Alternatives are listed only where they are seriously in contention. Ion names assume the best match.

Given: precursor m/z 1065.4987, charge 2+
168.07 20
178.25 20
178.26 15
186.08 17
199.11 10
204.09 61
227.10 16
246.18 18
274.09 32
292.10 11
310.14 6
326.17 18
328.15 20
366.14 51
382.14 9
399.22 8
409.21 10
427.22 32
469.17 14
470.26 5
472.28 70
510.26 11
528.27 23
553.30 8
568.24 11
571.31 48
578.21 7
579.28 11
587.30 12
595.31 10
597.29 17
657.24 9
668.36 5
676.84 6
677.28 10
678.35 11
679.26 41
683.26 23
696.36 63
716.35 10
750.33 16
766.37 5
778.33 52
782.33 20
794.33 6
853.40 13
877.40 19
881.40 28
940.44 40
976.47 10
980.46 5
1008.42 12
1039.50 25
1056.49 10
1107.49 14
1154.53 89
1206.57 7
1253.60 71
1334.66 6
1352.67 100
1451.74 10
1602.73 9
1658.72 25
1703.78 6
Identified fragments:
mz,ion
1352.67,y12
1154.53,y10
1253.60,y11
472.28,y4
778.33,b7
679.26,b6
940.44,y8
427.22,b4
1658.72,b15
1039.50,y9
528.27,b5
328.15,b3
877.40,b8
246.18,y2
326.17,int PEV
750.33,a7
227.10,int PE
469.17,int SHED
853.40,y7
587.30,y5
510.26,b5-H2O
199.11,b2
1056.49,precursor-H2O²⁺
976.47,b9
1451.74,y13
716.35,y6
677.28,int PEVTC[Trioxidation]V
409.21,b4-H2O
382.14,int HED
1602.73,y14
399.22,a4
578.21,int PEVTC[Trioxidation]
1334.66,y12-H2O
310.14,b3-H2O
1703.78,y15
676.84,y12²⁺
Putative peptide: TPEVTC[Trioxidation]VVVDVSHEDPEVK
Est. probability: 90%
Mods: trioxidation on C6
Monoisotopic mass: 2128.9834 Da
Mass error: -0.3 ppm

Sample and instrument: The analysed material came from Homo sapiens. Digestion was done with trypsin. Fragmentation by HCD; spectra measured on Orbitrap Fusion Lumos.